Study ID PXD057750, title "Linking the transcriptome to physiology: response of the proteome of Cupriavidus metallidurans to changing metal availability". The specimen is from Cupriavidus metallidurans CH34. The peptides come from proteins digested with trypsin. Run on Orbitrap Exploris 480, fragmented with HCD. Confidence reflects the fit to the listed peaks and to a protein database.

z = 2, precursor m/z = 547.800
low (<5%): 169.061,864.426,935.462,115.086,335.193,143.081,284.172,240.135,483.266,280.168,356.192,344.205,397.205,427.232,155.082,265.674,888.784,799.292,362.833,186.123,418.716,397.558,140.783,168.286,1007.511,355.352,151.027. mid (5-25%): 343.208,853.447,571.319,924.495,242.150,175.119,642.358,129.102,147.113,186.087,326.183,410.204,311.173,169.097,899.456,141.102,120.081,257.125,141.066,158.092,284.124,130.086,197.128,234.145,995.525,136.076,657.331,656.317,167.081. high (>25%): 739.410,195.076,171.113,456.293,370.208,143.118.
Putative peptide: VAANPADLPAR (99%)
Modified residues: none | Chemical formula: C47H79N15O15 | Calculated monoisotopic mass: 1093.5880 Da | Intensity explained: 66% | Bond coverage: 9 of 10 | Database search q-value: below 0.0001 | Source protein: Thioredoxin (Rmet_2636, Q1LK13) | Protein positions: 206-216
What each peak is:
* 115.086 = int. AA-CO
* 141.102 = int. PA-CO
* 143.081 = int. AA
* 143.118 = a2+
* 158.092 = y1-NH3+
* 169.097 = int. PA
* 171.113 = b2+
* 175.119 = y1+
* 186.087 = int. AN
* 242.150 = b3+
* 257.125 = int. AAN
* 284.124 = int. PAD
* 326.183 = y3-NH3+
* 343.208 = y3+
* 356.192 = b4+
* 370.208 = y7++
* 397.205 = int. PADL
* 418.716 = y8-NH3++
* 427.232 = y8++
* 456.293 = y4+
* 571.319 = y5+
* 642.358 = y6+
* 739.410 = y7+
* 853.447 = y8+
* 924.495 = y9+
* 995.525 = y10+